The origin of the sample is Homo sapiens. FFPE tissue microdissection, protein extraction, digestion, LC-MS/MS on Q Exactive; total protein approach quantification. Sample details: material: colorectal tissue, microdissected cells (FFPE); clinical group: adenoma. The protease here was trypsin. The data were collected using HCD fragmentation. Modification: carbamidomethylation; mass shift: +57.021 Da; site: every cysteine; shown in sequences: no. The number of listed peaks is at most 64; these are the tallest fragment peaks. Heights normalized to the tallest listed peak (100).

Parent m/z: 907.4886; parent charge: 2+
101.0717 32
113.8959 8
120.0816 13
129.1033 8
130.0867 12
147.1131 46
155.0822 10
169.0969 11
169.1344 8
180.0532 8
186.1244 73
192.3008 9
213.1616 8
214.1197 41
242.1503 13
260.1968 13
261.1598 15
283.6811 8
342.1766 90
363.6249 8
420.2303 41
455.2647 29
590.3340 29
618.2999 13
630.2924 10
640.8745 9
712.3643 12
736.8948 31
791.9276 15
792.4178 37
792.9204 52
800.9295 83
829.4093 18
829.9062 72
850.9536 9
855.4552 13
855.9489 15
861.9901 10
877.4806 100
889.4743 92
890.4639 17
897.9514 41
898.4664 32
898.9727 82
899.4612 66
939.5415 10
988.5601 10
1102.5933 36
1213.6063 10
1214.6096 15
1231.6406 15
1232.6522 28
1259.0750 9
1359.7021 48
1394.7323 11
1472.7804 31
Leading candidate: NVQLQENEIRGLCLK
ID confidence: 99%
Mods: only the fixed ones; Calculated monoisotopic mass: 1812.9516 Da; Precursor mass error: +6.1 ppm; Intensity explained: 59%; Bonds covered: 10 of 14; Source protein: Serine/threonine-protein phosphatase PP1-gamma catalytic subunit (PPP1CC, P36873); Protein positions: 27-41; Protein's organism: Homo sapiens; Neutral mass: 1812.963 Da
Fragment ions: 101.0717 (imm(Q)) | 129.1033 (y1-H2O) | 130.0867 (y1-NH3) | 147.1131 (y1) | 186.1244 (a2) | 214.1197 (b2) | 242.1503 (int QL) | 260.1968 (y2) | 342.1766 (b3) | 420.2303 (y3) | 455.2647 (b4) | 590.3340 (y5) | 712.3643 (b6) | 736.8948 (y12++) | 791.9276 (y13-H2O++) | 792.4178 (y13-NH3++) | 792.9204 (y13-NH3++ isotope) | 800.9295 (y13++) | 898.4664 (parent-H2O++) | 898.9727 (parent-NH3++) | 988.5601 (y8) | 1102.5933 (y9) | 1214.6096 (y10-NH3) | 1231.6406 (y10) | 1359.7021 (y11) | 1394.7323 (b12) | 1472.7804 (y12)